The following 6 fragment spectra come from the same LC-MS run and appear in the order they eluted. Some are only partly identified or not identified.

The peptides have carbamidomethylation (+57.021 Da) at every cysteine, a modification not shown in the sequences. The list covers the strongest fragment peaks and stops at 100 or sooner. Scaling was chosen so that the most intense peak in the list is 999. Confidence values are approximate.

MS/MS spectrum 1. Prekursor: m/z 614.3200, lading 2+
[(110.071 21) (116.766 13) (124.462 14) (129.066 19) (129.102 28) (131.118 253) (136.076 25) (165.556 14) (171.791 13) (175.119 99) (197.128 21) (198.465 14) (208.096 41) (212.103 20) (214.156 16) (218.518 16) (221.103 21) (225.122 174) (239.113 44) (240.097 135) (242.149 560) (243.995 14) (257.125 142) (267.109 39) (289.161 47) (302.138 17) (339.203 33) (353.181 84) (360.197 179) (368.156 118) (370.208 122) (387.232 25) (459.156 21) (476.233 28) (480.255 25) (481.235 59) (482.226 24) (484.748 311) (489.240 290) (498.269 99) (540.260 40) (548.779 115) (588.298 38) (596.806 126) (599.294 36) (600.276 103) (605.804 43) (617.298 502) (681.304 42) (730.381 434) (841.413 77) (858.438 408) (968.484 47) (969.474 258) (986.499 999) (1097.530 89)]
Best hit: LQQQLQEANR
Certainty: 0.90
Other possibilities: n/a
Precursor error: -9.2 ppm
Residues the ladder does not order: L1-Q2
Interpreted peaks: [(175.119, "y1"), (214.156, "a2"), (225.122, "b2-17"), (242.149, "b2"), (257.125, "internal-QQ"), (289.161, "y2"), (353.181, "b3-17"), (360.197, "y3"), (370.208, "b3"), (480.255, "b4-18"), (481.235, "b4-17"), (484.748, "y8-18^2+"), (489.240, "y4"), (498.269, "b4"), (548.779, "y9-18^2+"), (599.294, "y5-18"), (600.276, "y5-17"), (605.804, "p-17^2+"), (617.298, "y5"), (730.381, "y6"), (841.413, "y7-17"), (858.438, "y7"), (968.484, "y8-18"), (969.474, "y8-17"), (986.499, "y8"), (1097.530, "y9-17")]

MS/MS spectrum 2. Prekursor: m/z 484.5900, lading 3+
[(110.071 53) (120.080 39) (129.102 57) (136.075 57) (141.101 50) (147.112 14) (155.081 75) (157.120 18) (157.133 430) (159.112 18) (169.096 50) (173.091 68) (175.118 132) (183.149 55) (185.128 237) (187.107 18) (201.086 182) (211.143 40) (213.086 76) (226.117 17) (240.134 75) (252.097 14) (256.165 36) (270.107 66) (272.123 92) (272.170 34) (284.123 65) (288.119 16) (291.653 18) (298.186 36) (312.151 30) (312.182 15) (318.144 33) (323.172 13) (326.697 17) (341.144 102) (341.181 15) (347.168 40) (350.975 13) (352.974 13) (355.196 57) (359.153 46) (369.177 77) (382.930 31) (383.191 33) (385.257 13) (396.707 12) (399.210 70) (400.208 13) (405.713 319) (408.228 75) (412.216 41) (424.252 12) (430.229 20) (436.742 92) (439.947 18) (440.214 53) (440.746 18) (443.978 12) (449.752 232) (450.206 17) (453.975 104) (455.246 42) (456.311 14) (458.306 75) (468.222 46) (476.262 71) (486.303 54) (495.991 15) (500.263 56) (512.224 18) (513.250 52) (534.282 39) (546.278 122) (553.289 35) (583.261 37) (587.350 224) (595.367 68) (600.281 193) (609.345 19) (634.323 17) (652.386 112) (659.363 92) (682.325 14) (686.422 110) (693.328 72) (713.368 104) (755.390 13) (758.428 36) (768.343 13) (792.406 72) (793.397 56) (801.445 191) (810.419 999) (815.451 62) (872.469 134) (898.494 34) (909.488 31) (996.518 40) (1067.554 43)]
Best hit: ALAEASVPLSNSHR
Certainty: 0.99
Other possibilities: n/a
Precursor error: -3.2 ppm
Residues the ladder does not order: A1-L2, S12-H13
Interpreted peaks: [(110.071, "imm(H)"), (157.133, "a2"), (159.112, "internal-SV-28"), (169.096, "internal-SV-18"), (173.091, "internal-AE-28"), (175.118, "y1"), (183.149, "internal-PL-28"), (185.128, "b2"), (187.107, "internal-SV"), (201.086, "internal-AE"), (211.143, "internal-PL"), (256.165, "b3"), (270.107, "internal-EAS-18"), (272.123, "internal-AEA"), (288.119, "internal-EAS"), (355.196, "internal-ASVP"), (359.153, "internal-AEAS"), (396.707, "y7-18^2+"), (399.210, "y3"), (405.713, "y7^2+"), (412.216, "internal-PLSN"), (455.246, "y8^2+"), (513.250, "y4"), (534.282, "y10^2+"), (583.261, "y5-17"), (600.281, "y5"), (634.323, "y12^2+"), (713.368, "y6"), (792.406, "y7-18"), (793.397, "y7-17"), (810.419, "y7"), (909.488, "y8"), (996.518, "y9"), (1067.554, "y10")]

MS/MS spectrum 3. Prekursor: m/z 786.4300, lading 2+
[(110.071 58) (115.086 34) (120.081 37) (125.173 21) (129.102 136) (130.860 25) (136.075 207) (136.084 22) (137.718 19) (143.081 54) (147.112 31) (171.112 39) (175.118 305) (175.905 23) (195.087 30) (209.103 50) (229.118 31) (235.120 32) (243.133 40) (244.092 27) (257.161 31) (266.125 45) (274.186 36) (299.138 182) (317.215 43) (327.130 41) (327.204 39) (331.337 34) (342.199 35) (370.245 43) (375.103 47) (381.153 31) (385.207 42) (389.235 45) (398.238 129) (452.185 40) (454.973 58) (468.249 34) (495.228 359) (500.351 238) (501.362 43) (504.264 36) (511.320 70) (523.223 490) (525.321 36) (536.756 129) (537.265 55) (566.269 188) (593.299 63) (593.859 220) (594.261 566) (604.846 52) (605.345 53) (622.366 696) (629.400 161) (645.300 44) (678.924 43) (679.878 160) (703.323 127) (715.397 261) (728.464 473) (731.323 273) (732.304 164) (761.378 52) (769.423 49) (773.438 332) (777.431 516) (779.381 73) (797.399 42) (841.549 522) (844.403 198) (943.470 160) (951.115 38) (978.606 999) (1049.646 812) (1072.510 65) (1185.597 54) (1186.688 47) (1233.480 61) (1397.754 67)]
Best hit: AAADGHAHIVELLVR
Certainty: 0.90
Other possibilities: n/a
Precursor error: -8.0 ppm
Residues the ladder does not order: none
Interpreted peaks: [(110.071, "imm(H)"), (115.086, "a2"), (143.081, "b2"), (175.118, "y1"), (195.087, "internal-GH"), (209.103, "internal-HA"), (229.118, "internal-VE"), (243.133, "internal-EL"), (244.092, "internal-ADG"), (257.161, "y2-17"), (266.125, "internal-GHA"), (274.186, "y2"), (342.199, "internal-IVE"), (370.245, "y3-17"), (381.153, "internal-ADGH"), (495.228, "a6"), (500.351, "y4"), (523.223, "b6"), (525.321, "y9^2+"), (536.756, "b11^2+"), (566.269, "a7"), (593.299, "b12^2+"), (593.859, "y10^2+"), (594.261, "b7"), (622.366, "y11^2+"), (629.400, "y5"), (679.878, "y12^2+"), (703.323, "a8"), (715.397, "y13^2+"), (728.464, "y6"), (731.323, "b8"), (777.431, "p-18^2+"), (841.549, "y7"), (844.403, "b9"), (943.470, "b10"), (978.606, "y8"), (1049.646, "y9"), (1072.510, "b11"), (1185.597, "b12"), (1186.688, "y10"), (1397.754, "b14")]

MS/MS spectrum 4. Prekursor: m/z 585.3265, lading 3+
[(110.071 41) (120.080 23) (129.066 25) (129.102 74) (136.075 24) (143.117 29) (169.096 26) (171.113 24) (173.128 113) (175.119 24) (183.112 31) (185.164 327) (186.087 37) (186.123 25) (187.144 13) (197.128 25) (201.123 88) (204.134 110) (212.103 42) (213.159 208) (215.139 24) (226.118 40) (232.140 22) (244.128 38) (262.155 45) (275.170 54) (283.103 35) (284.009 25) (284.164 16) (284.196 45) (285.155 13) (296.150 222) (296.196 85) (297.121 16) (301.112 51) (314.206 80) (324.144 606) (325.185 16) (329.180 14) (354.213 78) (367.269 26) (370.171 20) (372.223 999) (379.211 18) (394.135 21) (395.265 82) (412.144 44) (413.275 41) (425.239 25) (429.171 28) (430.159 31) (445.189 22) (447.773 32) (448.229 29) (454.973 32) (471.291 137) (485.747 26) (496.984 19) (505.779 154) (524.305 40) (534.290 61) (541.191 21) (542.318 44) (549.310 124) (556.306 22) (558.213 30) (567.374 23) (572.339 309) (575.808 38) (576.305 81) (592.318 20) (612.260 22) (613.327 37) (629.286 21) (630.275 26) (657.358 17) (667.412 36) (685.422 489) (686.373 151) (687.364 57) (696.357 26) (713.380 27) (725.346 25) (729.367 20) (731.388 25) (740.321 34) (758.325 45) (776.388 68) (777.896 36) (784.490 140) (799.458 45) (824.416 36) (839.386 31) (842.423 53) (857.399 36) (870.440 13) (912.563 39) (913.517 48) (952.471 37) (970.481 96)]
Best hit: IVTVQ[+0.9840]DGQQVLTVPAGK
Certainty: 0.80
Other possibilities: IVTVQDGQ[+0.9840]QVLTVPAGK (prob. 0.15)
Localization is not certain.
Interpreted peaks, taking the likeliest candidate: [(129.066, "internal-AG"), (129.102, "y1-18"), (169.096, "internal-PA"), (173.128, "internal-VT-28"), (183.112, "internal-VT-18"), (185.164, "a2"), (186.087, "internal-GQ"), (186.123, "y2-18"), (187.144, "internal-LT-28"), (197.128, "internal-VP"), (201.123, "internal-VT"), (204.134, "y2"), (213.159, "b2"), (215.139, "internal-LT"), (226.118, "internal-PAG"), (275.170, "y3"), (296.196, "b3-18"), (301.112, "internal-DGQ"), (314.206, "b3"), (325.185, "internal-VPAG"), (354.213, "y4-18"), (372.223, "y4"), (395.265, "b4-18"), (413.275, "b4"), (429.171, "internal-DGQQ"), (445.189, "internal-TVQ[+0.9840]D"), (447.773, "y9-18^2+"), (471.291, "y5"), (524.305, "b5-18"), (542.318, "b5"), (572.339, "y6"), (667.412, "y7-18"), (685.422, "y7"), (696.357, "b7-18"), (784.490, "y8"), (824.416, "b8-18"), (842.423, "b8"), (952.471, "b9-18"), (970.481, "b9")]

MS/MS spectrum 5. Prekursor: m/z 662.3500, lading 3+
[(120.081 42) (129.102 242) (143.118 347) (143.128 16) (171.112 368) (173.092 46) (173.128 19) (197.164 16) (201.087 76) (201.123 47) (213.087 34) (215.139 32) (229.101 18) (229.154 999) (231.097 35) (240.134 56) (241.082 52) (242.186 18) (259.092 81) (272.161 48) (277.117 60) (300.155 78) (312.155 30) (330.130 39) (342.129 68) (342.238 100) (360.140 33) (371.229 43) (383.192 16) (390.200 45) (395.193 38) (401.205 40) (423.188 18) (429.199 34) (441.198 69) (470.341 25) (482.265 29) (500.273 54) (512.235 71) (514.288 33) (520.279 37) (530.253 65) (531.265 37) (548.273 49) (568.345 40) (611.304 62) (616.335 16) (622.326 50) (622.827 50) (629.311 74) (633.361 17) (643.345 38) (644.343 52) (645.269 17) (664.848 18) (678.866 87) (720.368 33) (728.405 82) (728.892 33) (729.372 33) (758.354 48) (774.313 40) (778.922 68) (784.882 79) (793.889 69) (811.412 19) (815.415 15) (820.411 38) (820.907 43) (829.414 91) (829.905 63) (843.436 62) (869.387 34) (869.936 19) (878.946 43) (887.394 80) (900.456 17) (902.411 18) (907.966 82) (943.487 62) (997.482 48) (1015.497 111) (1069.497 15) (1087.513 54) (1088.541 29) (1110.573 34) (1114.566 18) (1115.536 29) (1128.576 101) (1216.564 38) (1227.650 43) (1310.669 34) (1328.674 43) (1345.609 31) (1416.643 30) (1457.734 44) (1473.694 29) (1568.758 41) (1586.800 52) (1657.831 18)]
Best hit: VAEETVIKEEEEEKLPL
Certainty: 0.99
Other possibilities: n/a
Precursor error: +1.5 ppm
Residues the ladder does not order: P16-L17
Interpreted peaks: [(143.118, "a2"), (171.112, "b2"), (173.092, "internal-AE-28"), (173.128, "internal-TV-28"), (201.087, "internal-AE"), (201.123, "internal-TV"), (213.087, "internal-ET-18"), (229.154, "y2"), (231.097, "internal-ET"), (241.082, "internal-EE-18"), (242.186, "internal-IK"), (259.092, "internal-EE"), (272.161, "a3"), (300.155, "b3"), (330.130, "internal-AEE"), (342.129, "internal-EET-18"), (342.238, "y3"), (360.140, "internal-EET"), (371.229, "internal-IKE"), (401.205, "a4"), (429.199, "b4"), (470.341, "y4"), (500.273, "b9^2+"), (512.235, "b5-18"), (530.253, "b5"), (611.304, "b6-18"), (622.326, "y10^2+"), (622.827, "y10^2+ iso1"), (629.311, "b6"), (678.866, "y11^2+"), (728.405, "y6"), (758.354, "b13^2+"), (778.922, "y13^2+"), (843.436, "y14^2+"), (869.936, "b15-18^2+"), (878.946, "b15^2+"), (907.966, "y15^2+"), (943.487, "y16^2+"), (1110.573, "b10-18"), (1115.536, "y9"), (1128.576, "b10")]

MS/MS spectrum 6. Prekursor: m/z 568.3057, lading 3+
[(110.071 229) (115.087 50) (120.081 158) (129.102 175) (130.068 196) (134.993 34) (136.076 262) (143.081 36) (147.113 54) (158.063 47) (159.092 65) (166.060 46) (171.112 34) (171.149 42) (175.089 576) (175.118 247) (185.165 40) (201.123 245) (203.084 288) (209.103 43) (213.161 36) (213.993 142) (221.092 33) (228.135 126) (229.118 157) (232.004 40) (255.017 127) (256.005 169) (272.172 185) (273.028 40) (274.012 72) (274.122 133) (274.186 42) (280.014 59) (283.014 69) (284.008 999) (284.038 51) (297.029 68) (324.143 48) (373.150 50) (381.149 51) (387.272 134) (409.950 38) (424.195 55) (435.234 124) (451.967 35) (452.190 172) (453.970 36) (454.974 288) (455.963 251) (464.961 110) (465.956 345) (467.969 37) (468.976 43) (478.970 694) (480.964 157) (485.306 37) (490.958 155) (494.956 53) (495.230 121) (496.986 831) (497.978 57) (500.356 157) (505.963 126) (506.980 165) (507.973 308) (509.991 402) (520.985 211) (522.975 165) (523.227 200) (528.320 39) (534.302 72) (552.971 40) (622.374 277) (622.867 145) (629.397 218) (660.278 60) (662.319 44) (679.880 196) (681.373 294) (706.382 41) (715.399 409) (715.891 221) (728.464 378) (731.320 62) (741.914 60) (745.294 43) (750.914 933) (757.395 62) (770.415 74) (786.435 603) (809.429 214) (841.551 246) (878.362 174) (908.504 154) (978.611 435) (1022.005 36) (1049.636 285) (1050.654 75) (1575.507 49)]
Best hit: MAAADGHAHIVELLVR
Certainty: 0.99
Other possibilities: n/a
Precursor error: -1.9 ppm
Residues the ladder does not order: G6-H7
Interpreted peaks: [(110.071, "imm(H)"), (175.089, "a2"), (175.118, "y1"), (203.084, "b2"), (274.122, "b3"), (274.186, "y2"), (381.149, "internal-ADGH"), (387.272, "y3"), (500.356, "y4"), (622.374, "y11^2+"), (629.397, "y5"), (679.880, "y12^2+"), (715.399, "y13^2+"), (728.464, "y6"), (741.914, "y14-18^2+"), (750.914, "y14^2+"), (786.435, "y15^2+"), (841.551, "y7"), (978.611, "y8"), (1049.636, "y9")]

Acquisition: Organism of origin: Homo sapiens. Fragmentation technique: HCD.